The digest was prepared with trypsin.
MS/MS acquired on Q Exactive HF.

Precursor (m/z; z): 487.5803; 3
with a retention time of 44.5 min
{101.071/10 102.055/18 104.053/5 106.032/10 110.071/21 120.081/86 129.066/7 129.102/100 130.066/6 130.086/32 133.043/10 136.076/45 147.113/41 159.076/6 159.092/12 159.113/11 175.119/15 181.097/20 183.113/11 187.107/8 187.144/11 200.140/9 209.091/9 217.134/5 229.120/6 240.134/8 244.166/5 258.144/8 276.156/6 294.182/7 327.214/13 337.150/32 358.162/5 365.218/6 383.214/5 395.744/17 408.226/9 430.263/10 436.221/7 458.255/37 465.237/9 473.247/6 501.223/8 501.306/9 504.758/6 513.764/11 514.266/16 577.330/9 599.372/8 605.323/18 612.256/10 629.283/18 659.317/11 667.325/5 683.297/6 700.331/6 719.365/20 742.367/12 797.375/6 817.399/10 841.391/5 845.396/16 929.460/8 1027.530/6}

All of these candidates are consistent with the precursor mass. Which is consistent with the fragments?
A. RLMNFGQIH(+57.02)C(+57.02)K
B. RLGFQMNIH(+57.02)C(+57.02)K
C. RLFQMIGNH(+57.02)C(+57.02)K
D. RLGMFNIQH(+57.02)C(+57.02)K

(D)
b and y ions matched in the spectrum: 5 for A, 3 for B, 2 for C and 8 for D.

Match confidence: 90%
Interpreted peaks: 147.11 (y1 +K), 501.22 (y3 +H(+57.02)C(+57.02)), 629.28 (y4 +Q), 742.37 (y5 +I), 327.21 (b3 +RLG), 458.26 (b4 +M), 605.32 (b5 +F), 719.37 (b6 +N), 129.10 (y1-H2O), 130.09 (y1-NH3), 612.26 (y4-NH3), 430.26 (a4), 577.33 (a5), 101.07 (immonium Q), 104.05 (immonium M), 110.07 (immonium H), 120.08 (immonium F), 133.04 (immonium C(cam))